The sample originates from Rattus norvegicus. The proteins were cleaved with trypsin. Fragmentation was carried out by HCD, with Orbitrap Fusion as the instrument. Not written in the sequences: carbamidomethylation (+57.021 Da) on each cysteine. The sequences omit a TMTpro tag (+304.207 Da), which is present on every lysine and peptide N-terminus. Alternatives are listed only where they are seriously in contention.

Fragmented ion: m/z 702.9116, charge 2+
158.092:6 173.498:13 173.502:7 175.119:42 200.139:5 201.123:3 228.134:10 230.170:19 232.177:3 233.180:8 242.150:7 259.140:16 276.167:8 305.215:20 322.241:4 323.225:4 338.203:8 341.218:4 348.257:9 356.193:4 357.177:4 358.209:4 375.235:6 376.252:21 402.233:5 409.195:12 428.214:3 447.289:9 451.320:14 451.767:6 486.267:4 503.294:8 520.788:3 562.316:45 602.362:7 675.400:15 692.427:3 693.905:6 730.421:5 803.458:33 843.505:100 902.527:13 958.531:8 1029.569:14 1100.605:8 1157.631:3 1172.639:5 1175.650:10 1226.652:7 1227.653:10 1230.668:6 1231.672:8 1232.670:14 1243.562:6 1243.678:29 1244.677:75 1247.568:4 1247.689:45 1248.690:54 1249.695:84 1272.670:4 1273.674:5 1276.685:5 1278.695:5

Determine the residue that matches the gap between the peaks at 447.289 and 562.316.
For a gap of 115.027, the match is aspartate (D), with residue mass 115.027.

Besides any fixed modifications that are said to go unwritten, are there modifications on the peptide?
No.

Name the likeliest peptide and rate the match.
{"AADLQVQVTR": "confident"}

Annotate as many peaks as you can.
y1-17 = 158.092 | y1 = 175.119 | internal QV-28 = 200.139 | internal VT = 201.123 | internal QV = 228.134 | internal LQ = 242.150 | y2-17 = 259.140 | y2 = 276.167 | whole tag = 305.215 | internal LQV = 341.218 | a1 = 348.257 | internal QVQ = 356.193 | internal DLQ = 357.177 | y3-17 = 358.209 | y3 = 375.235 | b1 = 376.252 | internal ADLQ = 428.214 | b2 = 447.289 | y4-17 = 486.267 | y4 = 503.294 | b3 = 562.316 | y5 = 602.362 | b4 = 675.400 | prec-18^2 = 693.905 | y6 = 730.421 | b5 = 803.458 | y7 = 843.505 | b6 = 902.527 | y8 = 958.531 | y9 = 1029.569

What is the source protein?
Branched-chain-amino-acid aminotransferase, mitochondrial (Bcat2, O35854), residues 34 to 43.

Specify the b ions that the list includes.
b1, b2, b3, b4, b5 and b6.